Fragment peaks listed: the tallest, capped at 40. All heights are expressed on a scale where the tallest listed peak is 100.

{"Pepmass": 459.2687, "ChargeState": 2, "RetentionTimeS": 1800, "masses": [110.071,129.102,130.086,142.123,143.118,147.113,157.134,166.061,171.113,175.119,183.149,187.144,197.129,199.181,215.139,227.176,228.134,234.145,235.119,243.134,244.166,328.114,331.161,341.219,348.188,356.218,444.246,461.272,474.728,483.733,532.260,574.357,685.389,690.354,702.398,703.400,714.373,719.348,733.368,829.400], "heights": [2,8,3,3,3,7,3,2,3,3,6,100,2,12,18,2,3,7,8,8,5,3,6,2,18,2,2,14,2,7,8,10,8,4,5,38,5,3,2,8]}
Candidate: TIEIINSK (very high)
Molecular formula: C40H72N10O14
Calculated mass: 916.5229 Da
Bond coverage: 6 of 7
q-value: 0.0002
Species: Sulfurospirillum multivorans
Identified fragments: {"129.10": "y(1)-H2O", "130.09": "y(1)-NH3", "147.11": "y(1)", "187.14": "a(2)", "197.13": "b(2)-H2O", "199.18": "int. II-CO", "215.14": "b(2)", "227.18": "int. II", "228.13": "int. IN", "234.15": "y(2)", "243.13": "int. IE", "331.16": "y(3)-NH3", "341.22": "int. IIN", "348.19": "y(3)", "356.22": "int. IEI", "444.25": "y(4)-NH3", "461.27": "y(4)", "574.36": "y(5)", "685.39": "y(6)-H2O", "703.40": "y(6)"}

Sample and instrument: Organisms in this study: Sulfurospirillum multivorans and Sulfurospirillum cavolei NBRC 109482. Sample details: material: cells; extract: crude extract, short SDS gel cleanup. The protein sample was treated with trypsin for digestion. Setup: Orbitrap Fusion, HCD.